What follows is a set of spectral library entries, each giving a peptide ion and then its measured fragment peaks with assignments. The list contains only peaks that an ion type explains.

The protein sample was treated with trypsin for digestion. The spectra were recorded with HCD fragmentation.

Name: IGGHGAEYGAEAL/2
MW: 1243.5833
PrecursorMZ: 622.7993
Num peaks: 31
86.097 100 imm. L/I
101.071 23 internal GA-CO
102.055 59 imm. E
110.071 16 imm. H
129.065 12 internal GA
132.102 50 y1
136.075 35 imm. Y
143.118 15 a2
171.113 7 b2
173.092 5 internal AE-CO
185.128 4 y2-H2O
200.139 10 a3
201.086 21 internal AE
203.139 45 y2
221.091 5 internal YG
228.134 4 b3
258.107 6 internal GAE
337.197 5 a4
365.192 7 b4
421.691 7 b9++
422.208 5 b5
457.212 8 b10++
493.251 10 b6
521.731 7 b11++
785.356 13 b8
842.376 26 b9
885.418 5 a10
895.403 4 b10-H2O
913.413 39 b10
1042.453 23 b11
1113.487 7 b12
Chance of being right: 99%

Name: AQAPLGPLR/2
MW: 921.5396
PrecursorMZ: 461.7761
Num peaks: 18
70.066 43 imm. P
84.045 10 imm. Q-NH3
86.097 44 imm. L/I
101.071 6 imm. Q
112.087 8 imm. R-NH3
158.092 14 y1-NH3
172.108 7 a2
175.118 67 y1
183.076 35 b2-NH3
200.102 100 b2
271.139 19 b3
326.709 25 y6++
368.191 6 b4
442.276 21 y4
555.359 13 y5
635.344 8 b7
652.412 63 y6
723.449 40 y7
Chance of being right: 99%

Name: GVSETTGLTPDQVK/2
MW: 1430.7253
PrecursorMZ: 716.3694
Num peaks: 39
101.071 4 imm. Q
102.055 7 imm. E
129.102 100 a2
130.086 11 y1-NH3
147.112 19 y1
157.097 47 b2
185.092 9 internal PD-CO
189.087 16 internal SE-CO
199.071 12 internal SE-H2O
199.107 5 internal TP
203.102 6 internal TT
213.087 12 internal PD
217.081 38 internal SE
226.118 22 b3-H2O
231.097 4 internal ET
244.128 22 b3
246.180 8 y2
300.118 13 internal SET-H2O
318.129 19 internal SET
341.144 26 internal PDQ
345.176 4 a4
355.160 13 b4-H2O
356.229 5 y3-H2O
357.212 9 y3-NH3
373.167 6 b4
374.239 13 y3
442.190 7 internal TPDQ
456.204 6 b5-H2O
489.268 5 y4
557.257 5 b6-H2O
586.318 93 y5
687.366 48 y6
800.449 14 y7
857.471 55 y8
940.515 4 y9-H2O
958.519 45 y9
1059.565 32 y10
1188.619 5 y11
1275.640 12 y12
Chance of being right: 99%